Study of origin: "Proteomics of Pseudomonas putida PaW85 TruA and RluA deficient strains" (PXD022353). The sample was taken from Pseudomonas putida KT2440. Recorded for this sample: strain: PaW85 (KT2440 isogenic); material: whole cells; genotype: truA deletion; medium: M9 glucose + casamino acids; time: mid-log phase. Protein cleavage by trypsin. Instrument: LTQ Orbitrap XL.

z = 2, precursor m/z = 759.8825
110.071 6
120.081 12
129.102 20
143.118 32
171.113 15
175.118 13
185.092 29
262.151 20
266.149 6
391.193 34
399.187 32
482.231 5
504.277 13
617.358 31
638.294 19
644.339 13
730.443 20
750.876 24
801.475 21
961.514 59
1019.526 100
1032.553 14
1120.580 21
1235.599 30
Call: GLSDNAC[+57.0215]ALLIESR
Probability: 99%
Modified residues: carbamidomethylation on C7
Precursor mass error: -0.2 ppm
Cleavages seen: 10 of 13
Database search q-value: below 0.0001
Taxon: Pseudomonas putida
Neutral mass: 1517.750 Da
Stretches of unproven order: G1-L2, S3-N5
Matched peaks:
110.071 6 unknown
120.081 12 unknown
129.102 20 unknown
143.118 32 a2
171.113 15 b2
175.118 13 y1
185.092 29 unknown
262.151 20 y2
266.149 6 unknown
391.193 34 y3
399.187 32 unknown
482.231 5 unknown
504.277 13 y4
617.358 31 y5
638.294 19 unknown
644.339 13 unknown
730.443 20 y6
750.876 24 parent-18^2
801.475 21 y7
961.514 59 y8
1019.526 100 unknown
1032.553 14 y9
1120.580 21 unknown
1235.599 30 unknown